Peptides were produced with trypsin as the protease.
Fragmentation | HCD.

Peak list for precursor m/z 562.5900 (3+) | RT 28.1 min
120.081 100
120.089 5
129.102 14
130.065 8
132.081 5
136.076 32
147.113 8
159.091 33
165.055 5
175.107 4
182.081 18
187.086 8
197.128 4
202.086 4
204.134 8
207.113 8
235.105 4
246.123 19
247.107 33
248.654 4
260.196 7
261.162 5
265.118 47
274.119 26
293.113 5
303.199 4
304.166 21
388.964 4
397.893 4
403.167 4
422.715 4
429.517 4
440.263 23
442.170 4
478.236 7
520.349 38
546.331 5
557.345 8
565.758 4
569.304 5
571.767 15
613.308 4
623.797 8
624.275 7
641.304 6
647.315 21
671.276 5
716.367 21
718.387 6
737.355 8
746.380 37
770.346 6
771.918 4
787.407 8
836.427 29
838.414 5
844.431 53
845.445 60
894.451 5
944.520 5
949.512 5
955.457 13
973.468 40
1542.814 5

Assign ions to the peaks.
147.113 -> y1 +K | 204.134 -> y2 +G | 303.199 -> y3 +V | 440.263 -> y4 +H | 569.304 -> y5 +Q[Deamidated] | 716.367 -> y6 +F | 787.407 -> y7 +A | 844.431 -> y8 +G | 422.715 -> y8^2 | 973.468 -> y9 +E | 623.797 -> y11^2 +SW | 293.113 -> b2 +EY | 129.102 -> y1-H2O | 955.457 -> y9-H2O | 478.236 -> y9-H2O^2 | 571.767 -> y10-NH3^2 | 265.118 -> a2 | 207.113 -> FS-CO internal | 235.105 -> FS internal | 246.123 -> SW-CO internal | 274.119 -> SW internal | 120.081 -> imm F | 136.076 -> imm Y | 159.091 -> imm W

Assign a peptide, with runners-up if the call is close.
EYFSWEGAFQ[Deamidated]HVGK
P(correct): 0.99